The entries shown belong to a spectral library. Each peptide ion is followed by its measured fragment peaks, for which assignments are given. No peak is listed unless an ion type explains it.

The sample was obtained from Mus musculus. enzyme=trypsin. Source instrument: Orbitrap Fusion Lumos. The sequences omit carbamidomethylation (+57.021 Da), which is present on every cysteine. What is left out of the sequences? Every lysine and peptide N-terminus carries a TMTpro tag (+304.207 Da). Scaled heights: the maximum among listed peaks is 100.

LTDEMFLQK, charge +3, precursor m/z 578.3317
120.081 (58%) (Imm-F);
226.163 (3%) (y1^2);
233.164 (5%) (int(FL-CO));
242.150 (2%) (int(LQ));
245.076 (3%) (int(DE));
261.159 (2%) (int(FL));
305.214 (14%) (tag ion);
390.303 (5%) (a1);
418.298 (18%) (b1);
451.320 (56%) (y1);
501.335 (2%) (b2-H2O);
519.346 (7%) (b2);
561.367 (14%) (y2-H2O);
562.352 (30%) (y2-NH3);
634.373 (33%) (b3);
692.462 (16%) (y3);
735.421 (13%) (a4);
745.404 (2%) (b4-H2O);
763.415 (100%) (b4);
839.530 (3%) (y4);
866.460 (14%) (a5);
876.444 (2%) (b5-H2O);
894.455 (69%) (b5);
1013.528 (8%) (a6);
1041.522 (17%) (b6)
Posterior probability: 99%

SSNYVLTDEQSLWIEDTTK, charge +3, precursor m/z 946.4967
136.075 (22%) (Imm-Y);
159.091 (18%) (Imm-W);
215.139 (8%) (int(LT));
217.081 (12%) (int(TD));
240.097 (11%) (int(EQ-H2O));
245.076 (8%) (int(DE));
258.108 (7%) (int(EQ));
305.214 (37%) (tag ion);
346.124 (6%) (int(TDE));
392.246 (11%) (b1);
451.319 (100%) (y1);
479.278 (6%) (b2);
552.366 (15%) (y2);
593.321 (25%) (b3);
653.414 (11%) (y3);
728.388 (10%) (a4);
756.383 (62%) (b4);
768.440 (12%) (y4);
827.456 (10%) (a5);
855.451 (69%) (b5);
897.483 (23%) (y5);
968.535 (29%) (b6);
1010.565 (12%) (y6);
1069.583 (8%) (b7);
1184.607 (18%) (b8);
1196.637 (9%) (y7);
1313.649 (9%) (b9)
Posterior probability: 99%

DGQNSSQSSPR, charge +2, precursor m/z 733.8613
175.119 (6%) (y1);
255.145 (17%) (y2-NH3);
272.171 (12%) (y2);
342.177 (3%) (y3-NH3);
359.203 (5%) (y3);
420.241 (15%) (b1);
446.236 (5%) (y4);
574.294 (3%) (y5);
605.321 (7%) (b3);
661.326 (4%) (y6);
719.364 (6%) (b4);
724.855 (5%) (p-H2O^2);
725.348 (4%) (p-NH3^2);
748.358 (6%) (y7);
806.395 (4%) (b5);
845.375 (5%) (y8-NH3);
862.401 (5%) (y8);
875.417 (3%) (b6-H2O);
893.427 (4%) (b6);
990.459 (3%) (y9);
1021.487 (4%) (b7);
1029.470 (5%) (y10-H2O);
1030.455 (4%) (y10-NH3);
1047.480 (91%) (y10);
1108.517 (3%) (b8);
1195.548 (3%) (b9);
1466.715 (100%) (p)
Posterior probability: 99%

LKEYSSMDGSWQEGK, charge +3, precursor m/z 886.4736
159.091 (40%) (Imm-W);
258.108 (7%) (int(QE));
305.214 (78%) (tag ion);
390.303 (28%) (a1);
418.297 (49%) (b1);
451.319 (72%) (y1);
508.341 (100%) (y2);
571.856 (16%) (b4^2);
615.372 (16%) (b5^2);
637.383 (63%) (y3);
724.410 (12%) (b7^2);
747.426 (8%) (y4-H2O);
748.416 (23%) (y4-NH3);
765.440 (26%) (y4);
937.987 (7%) (b11-H2O^2);
951.520 (24%) (y5);
979.643 (33%) (b3);
1095.571 (26%) (y7);
1316.774 (20%) (b6);
1562.836 (48%) (b8);
1619.862 (30%) (b9);
1688.879 (15%) (b10-H2O);
1706.889 (28%) (b10)
Posterior probability: 99%